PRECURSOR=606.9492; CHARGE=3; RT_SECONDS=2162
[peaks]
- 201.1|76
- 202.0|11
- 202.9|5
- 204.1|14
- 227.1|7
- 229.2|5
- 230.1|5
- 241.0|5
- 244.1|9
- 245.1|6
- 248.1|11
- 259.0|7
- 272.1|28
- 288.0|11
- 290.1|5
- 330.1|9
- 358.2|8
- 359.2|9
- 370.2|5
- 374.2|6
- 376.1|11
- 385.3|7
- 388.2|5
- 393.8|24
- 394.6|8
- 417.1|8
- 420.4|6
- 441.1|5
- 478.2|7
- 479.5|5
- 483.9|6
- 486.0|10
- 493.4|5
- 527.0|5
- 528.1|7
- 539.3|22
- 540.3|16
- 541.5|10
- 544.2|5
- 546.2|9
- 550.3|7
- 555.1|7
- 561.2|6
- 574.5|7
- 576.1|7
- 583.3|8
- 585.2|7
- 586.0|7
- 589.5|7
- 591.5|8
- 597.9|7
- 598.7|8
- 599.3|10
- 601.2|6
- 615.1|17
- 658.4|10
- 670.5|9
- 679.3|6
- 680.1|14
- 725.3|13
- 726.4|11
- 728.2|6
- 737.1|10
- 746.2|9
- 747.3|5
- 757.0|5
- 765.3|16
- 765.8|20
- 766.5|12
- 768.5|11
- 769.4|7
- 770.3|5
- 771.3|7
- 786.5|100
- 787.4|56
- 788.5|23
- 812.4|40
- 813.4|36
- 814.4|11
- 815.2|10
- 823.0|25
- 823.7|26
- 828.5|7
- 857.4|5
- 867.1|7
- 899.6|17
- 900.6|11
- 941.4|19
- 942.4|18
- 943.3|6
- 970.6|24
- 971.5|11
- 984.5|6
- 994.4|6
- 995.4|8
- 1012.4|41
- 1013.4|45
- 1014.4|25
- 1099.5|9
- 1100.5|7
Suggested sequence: SSDGDEEEAIPLRSEGK
ID confidence: 99%
Close rivals: none close
Molecular formula: C73H119N21O33 | Calculated mass: 1817.8279 Da | Bond coverage: 10 of 16 | Termini: one end was not made by the enzyme | Stretches of unproven order: D5-E6, P11-R13, S14-E15, G16-K17
Peak identities:
204.1,y2
272.1,b3-18
290.1,b3
393.8,y7^2
420.4,y4
486.0,y9^2
550.3,y10^2
615.1,y11^2
737.1,y13^2
765.8,y14^2
768.5,y7-18
786.5,y7
787.4,y7 isotope
823.0,y15^2
899.6,y8
900.6,y8 isotope
970.6,y9
971.5,y9 isotope
1099.5,y10
1100.5,y10 isotope

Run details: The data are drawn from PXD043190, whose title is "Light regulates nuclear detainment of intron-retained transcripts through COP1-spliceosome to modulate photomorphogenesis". Organism: Arabidopsis thaliana. Sample conditions: genotype: DCS5 overexpression (YFP tag); treatment: immunoprecipitation bait DCS5 (YFP tag). Proteolytic enzyme: trypsin. Instrument: Orbitrap Fusion; fragmentation: HCD. MS2 resolution: low (0.5 m/z tolerance).